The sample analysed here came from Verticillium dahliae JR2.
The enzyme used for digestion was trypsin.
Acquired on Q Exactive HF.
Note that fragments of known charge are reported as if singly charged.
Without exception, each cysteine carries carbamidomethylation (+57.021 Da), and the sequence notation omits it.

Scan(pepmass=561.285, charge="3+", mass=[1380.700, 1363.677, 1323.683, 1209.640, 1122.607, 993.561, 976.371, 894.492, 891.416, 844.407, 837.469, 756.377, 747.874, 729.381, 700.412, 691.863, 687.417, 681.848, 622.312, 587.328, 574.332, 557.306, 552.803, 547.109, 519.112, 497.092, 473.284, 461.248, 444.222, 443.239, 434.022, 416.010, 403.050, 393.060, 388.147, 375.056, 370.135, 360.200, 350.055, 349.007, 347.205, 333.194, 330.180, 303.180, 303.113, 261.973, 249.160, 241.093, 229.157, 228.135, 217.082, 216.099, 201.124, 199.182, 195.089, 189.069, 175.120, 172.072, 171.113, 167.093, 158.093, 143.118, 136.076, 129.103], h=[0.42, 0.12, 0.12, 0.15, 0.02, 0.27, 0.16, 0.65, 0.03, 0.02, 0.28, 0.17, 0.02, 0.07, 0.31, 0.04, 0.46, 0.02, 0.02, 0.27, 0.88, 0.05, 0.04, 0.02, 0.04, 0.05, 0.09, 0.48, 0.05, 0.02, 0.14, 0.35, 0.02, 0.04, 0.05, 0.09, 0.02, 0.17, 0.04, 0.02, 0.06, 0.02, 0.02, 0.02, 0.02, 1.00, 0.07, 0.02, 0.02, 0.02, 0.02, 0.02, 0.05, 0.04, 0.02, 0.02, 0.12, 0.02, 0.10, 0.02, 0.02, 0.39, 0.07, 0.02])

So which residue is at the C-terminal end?
Arginine (R)

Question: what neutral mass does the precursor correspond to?
Neutral mass = 3 × (m/z − 1.00728) = 1680.833 Da.

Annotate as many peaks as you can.
143.118 [a2] | 158.093 [y1-NH3] | 167.093 [GH-CO internal] | 171.113 [b2] | 172.072 [GN internal] | 175.120 [y1] | 189.069 [MG internal] | 195.089 [GH internal] | 217.082 [SE internal] | 228.135 [LN internal] | 303.113 [MGN internal] | 303.180 [y3] | 360.200 [y4] | 388.147 [GNSE internal] | 473.284 [y5] | 552.803 [y11-H2O++] | 587.328 [y6] | 681.848 [y14-H2O++] | 700.412 [y7] | 756.377 [y15++] | 837.469 [y8] | 894.492 [y9] | 993.561 [y10] | 1122.607 [y11] | 1209.640 [y12] | 1323.683 [y13] | 1363.677 [y14-NH3] | 1380.700 [y14]

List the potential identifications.
GLMGNSEVGHLNIGAGR
Confidence: almost certain

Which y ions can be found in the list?
y1, y3, y4, y5, y6, y7, y8, y9, y10, y11, y12, y13, y14 and y15.